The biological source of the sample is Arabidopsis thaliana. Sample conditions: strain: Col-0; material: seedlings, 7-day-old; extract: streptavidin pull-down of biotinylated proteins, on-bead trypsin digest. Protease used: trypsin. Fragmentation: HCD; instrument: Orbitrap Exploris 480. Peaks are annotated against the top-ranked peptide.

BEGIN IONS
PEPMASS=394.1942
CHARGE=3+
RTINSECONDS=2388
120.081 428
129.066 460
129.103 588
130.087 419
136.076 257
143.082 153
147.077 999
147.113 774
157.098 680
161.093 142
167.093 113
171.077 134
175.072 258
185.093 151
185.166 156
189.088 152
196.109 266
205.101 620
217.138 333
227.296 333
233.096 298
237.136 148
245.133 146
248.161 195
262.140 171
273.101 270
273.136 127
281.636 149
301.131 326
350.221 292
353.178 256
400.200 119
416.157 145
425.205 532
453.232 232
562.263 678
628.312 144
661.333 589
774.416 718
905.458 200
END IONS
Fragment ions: y1 +K (147.113) | y2 +D (262.140) | y3 +Y (425.205) | y4 +H (562.263) | y4^2+ (281.636) | y5 +V (661.333) | y6 +L (774.416) | y7 +M (905.458) | y7^2+ (453.232) | b2 +SS (175.072) | y1-18 (129.103) | y1-17 (130.087) | a2 (147.077) | internal ST-28 (161.093) | internal ST-18 (171.077) | internal ST (189.088) | internal TM-28 (205.101) | internal ML-28 (217.138) | internal TM (233.096) | internal VH (237.136) | internal ML (245.133) | internal HY-28 (273.136) | internal HY (301.131) | internal LVH (350.221) | internal VHY (400.200) | internal HYD (416.157) | Y immonium (136.076)
Best hit: SSTMLVHYDK (99%)
Modified residues: none; Calculated monoisotopic mass: 1179.5594 Da; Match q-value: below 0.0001; Measured neutral mass: 1179.561 Da; Residues whose order the peaks leave open: none